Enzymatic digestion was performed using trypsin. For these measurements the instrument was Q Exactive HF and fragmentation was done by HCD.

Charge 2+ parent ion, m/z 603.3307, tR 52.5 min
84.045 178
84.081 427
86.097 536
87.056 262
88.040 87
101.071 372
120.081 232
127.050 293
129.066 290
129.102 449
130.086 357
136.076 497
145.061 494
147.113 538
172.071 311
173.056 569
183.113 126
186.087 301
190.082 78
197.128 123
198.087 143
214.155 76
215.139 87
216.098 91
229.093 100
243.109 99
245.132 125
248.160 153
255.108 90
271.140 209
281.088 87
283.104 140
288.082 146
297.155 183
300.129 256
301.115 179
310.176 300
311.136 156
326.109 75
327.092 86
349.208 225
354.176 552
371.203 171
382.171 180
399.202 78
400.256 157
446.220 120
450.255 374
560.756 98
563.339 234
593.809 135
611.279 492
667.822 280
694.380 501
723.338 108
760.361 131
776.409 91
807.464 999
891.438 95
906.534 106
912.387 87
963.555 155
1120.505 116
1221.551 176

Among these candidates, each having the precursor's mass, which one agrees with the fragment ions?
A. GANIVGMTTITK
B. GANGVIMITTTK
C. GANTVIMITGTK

B = GANGVIMITTTK. Looking at matched b and y ions, we get 7 for A, 13 for B and 5 for C.

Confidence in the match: 99%
Assignments:
147.113  y1
248.160  y2
349.208  y3
450.255  y4
563.339  y5
694.380  y6
807.464  y7
906.534  y8
963.555  y9
129.066  b2
243.109  b3
300.129  b4
399.202  b5
129.102  y1-18
130.086  y1-17
283.104  b4-17
382.171  b5-17
101.071  a2
371.203  a5
271.140  internal-NGV
84.081  K-17 immonium
86.097  L/I immonium
87.056  N immonium